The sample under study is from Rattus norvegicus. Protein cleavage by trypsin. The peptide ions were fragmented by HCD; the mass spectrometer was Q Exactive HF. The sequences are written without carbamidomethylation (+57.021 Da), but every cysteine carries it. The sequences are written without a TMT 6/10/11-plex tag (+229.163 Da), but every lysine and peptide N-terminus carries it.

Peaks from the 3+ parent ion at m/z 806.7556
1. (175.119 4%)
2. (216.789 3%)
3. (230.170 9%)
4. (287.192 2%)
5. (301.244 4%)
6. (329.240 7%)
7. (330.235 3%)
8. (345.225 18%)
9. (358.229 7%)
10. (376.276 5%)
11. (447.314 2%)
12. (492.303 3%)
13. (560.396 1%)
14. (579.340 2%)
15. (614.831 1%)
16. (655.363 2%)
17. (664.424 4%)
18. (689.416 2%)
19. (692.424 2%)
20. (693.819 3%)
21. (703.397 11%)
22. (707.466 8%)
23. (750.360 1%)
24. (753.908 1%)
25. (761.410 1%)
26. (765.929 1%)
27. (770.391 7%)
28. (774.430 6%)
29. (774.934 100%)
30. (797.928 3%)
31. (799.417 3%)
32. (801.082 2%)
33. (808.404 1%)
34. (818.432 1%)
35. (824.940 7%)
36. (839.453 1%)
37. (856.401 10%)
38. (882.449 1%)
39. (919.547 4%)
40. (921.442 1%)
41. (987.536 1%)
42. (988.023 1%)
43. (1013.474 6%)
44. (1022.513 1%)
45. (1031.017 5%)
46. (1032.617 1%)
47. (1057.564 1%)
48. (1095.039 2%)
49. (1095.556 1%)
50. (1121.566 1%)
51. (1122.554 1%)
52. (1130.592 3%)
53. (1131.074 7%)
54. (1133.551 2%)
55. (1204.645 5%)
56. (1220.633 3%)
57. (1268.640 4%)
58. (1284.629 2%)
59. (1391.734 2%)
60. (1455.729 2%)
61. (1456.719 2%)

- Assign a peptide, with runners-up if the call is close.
  GAPAEDQDCGRLPDFIAK
Certainty: confident, 99%

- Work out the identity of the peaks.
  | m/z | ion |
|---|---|
| 703.397 | y10(2+) |
| 856.401 | b14(2+) |
| 230.170 | whole tag |
| 707.466 | y4 |
| 770.391 | b6 |
| 358.229 | b2 |
| 824.940 | y12(2+) |
| 1013.474 | b8 |
| 1031.017 | y16(2+) |
| 376.276 | y1 |
| 919.547 | y6 |
| 693.819 | b11(2+) |
| 330.235 | a2 |
| 801.082 | precursor-NH3(3+) |
| 447.314 | y2 |
| 655.363 | b5 |
| 287.192 | b1 |
| 882.449 | y13(2+) |
| 750.360 | b12(2+) |
| 1022.513 | y16-NH3(2+) |
| 560.396 | y3 |
Probable second peptide in the scan: VYSIM(ox)GGSIDGLR (2+), giving y1 175.119, y3 345.225, b2 492.303, b4 692.424, b5 839.453, y9 921.442, y11 1121.566, b10 1268.640, y12 1284.629